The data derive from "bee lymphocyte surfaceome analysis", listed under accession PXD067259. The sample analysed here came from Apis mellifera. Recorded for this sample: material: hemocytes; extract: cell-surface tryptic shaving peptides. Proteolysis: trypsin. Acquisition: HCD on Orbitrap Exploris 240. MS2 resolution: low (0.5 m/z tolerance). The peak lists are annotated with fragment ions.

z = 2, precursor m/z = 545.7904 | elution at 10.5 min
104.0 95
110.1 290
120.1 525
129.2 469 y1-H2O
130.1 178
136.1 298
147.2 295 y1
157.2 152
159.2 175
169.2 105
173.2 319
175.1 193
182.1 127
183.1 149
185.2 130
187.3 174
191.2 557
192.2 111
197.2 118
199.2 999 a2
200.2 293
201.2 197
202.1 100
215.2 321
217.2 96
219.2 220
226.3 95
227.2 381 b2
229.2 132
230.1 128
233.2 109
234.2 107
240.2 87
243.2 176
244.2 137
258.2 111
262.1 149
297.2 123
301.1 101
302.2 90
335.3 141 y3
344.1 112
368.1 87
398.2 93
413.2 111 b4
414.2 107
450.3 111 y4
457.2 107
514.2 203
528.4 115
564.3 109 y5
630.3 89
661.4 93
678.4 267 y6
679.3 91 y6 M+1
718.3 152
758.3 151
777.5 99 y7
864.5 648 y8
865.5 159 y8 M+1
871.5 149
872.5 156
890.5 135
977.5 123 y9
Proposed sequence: ILSVNNDSTK (confident)
PTMs: none | Formula: C45H79N13O18 | Theoretical neutral mass: 1089.5666 Da | Matched intensity: 33% | Cleavages seen: 8 of 9 | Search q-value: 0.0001 | From protein: folate gamma-glutamyl hydrolase (LOC551379, A0A7M7SQT3) | Residues: 641-650 | Protein's organism: Apis mellifera